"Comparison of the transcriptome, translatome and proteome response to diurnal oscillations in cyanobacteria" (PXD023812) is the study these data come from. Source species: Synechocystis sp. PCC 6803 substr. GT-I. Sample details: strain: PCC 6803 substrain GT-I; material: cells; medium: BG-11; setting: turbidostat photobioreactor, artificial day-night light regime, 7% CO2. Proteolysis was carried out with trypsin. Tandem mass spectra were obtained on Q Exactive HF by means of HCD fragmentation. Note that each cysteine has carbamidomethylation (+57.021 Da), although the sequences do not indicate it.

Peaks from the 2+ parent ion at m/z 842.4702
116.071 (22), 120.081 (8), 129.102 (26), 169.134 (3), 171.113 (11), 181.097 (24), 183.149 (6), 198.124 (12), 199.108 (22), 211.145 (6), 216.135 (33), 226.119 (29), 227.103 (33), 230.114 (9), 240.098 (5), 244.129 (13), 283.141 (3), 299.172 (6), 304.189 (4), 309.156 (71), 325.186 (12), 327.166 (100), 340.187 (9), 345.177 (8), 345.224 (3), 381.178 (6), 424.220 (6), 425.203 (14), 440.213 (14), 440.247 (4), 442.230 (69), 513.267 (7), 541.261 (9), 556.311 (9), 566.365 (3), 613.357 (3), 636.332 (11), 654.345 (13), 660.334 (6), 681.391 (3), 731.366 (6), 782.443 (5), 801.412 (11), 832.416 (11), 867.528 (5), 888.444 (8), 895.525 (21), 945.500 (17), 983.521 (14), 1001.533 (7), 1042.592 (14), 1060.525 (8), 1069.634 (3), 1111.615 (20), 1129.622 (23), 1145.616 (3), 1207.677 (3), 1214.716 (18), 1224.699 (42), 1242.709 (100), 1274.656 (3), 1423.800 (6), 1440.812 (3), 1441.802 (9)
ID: KLPVQDTIFSLPTQP, probability 99%
Modified residues: none
Chemical formula: C78H126N18O23
Monoisotopic mass: 1682.9243 Da
Mass error: +0.9 ppm
From protein: Sll1358 protein (sll1358, P73510)
Position in protein: 380-394
Measured neutral mass: 1682.926 Da
What each peak is: 116.071 -> y1, 120.081 -> imm. F, 171.113 -> internal PT-CO, 181.097 -> internal PT-H2O, 183.149 -> internal LP-CO, 199.108 -> internal PT, 211.145 -> internal LP, 226.119 -> y2-H2O, 227.103 -> y2-NH3, 230.114 -> internal TQ, 244.129 -> y2, 325.186 -> internal PVQ, 327.166 -> y3-H2O, 345.177 -> y3, 424.220 -> y4-H2O, 425.203 -> y4-NH3, 440.213 -> internal PVQD, 440.247 -> internal LPTQ, 442.230 -> y4, 541.261 -> internal PVQDT, 556.311 -> b10-H2O^2+, 566.365 -> b5, 654.345 -> internal PVQDTI, 681.391 -> b6, 782.443 -> b7, 867.528 -> a8, 895.525 -> b8, 1042.592 -> b9, 1111.615 -> b10-H2O, 1129.622 -> b10, 1214.716 -> a11, 1224.699 -> b11-H2O, 1242.709 -> b11, 1440.812 -> b13